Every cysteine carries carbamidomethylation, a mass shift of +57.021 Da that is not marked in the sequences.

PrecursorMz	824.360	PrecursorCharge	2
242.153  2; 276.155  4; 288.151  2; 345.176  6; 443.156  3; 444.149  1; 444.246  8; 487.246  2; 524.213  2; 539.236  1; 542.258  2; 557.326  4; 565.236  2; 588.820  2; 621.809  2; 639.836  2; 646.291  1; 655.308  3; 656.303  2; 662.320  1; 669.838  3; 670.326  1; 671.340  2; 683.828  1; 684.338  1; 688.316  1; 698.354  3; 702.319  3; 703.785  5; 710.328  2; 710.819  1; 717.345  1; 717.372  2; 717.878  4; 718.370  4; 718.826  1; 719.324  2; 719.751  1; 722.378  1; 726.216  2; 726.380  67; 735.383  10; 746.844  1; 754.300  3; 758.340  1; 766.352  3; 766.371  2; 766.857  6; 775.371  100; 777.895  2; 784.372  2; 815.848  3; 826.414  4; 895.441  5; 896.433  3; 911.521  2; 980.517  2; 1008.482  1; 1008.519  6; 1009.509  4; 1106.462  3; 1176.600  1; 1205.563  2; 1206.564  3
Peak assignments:
m/z 276.155: y2
m/z 443.156: y3
m/z 655.308: y5
m/z 1106.462: y8
m/z 703.785: y11++
m/z 242.153: b2
m/z 542.258: b5
m/z 698.354: b6
m/z 826.414: b7
m/z 1205.563: b10
m/z 345.176: y3-H3PO4
m/z 444.246: y4-H3PO4
m/z 524.213: y4-H2O
m/z 557.326: y5-H3PO4
m/z 1008.482: y8-H3PO4
m/z 718.826: y12-H3PO4++
m/z 895.441: b8-H3PO4
m/z 1008.519: b9-H3PO4
m/z 702.319: b12-H3PO4++
m/z 775.371: precursor-H3PO4++
m/z 815.848: precursor-NH3++
m/z 719.324: y12-H3PO4++ 13C
Possible peptides:
#1 LQGQDRQS[Phospho]IVS[Phospho]EK | near certain, 99%
Monoisotopic mass: 1646.7066 Da
Matched intensity: 51%
Cleavages seen: 7 of 12
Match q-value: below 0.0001
Source protein: Dual oxidase 1 (DUOX1, Q9NRD9)
Location: 627-639
Neutral mass: 1646.705 Da
Order taken from the database: L1-Q2, G3-D5, I9-V10, E12-K13

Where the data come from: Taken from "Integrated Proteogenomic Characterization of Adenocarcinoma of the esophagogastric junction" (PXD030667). Species of origin: Homo sapiens. Digestion was done with trypsin. Data were collected on autoflex.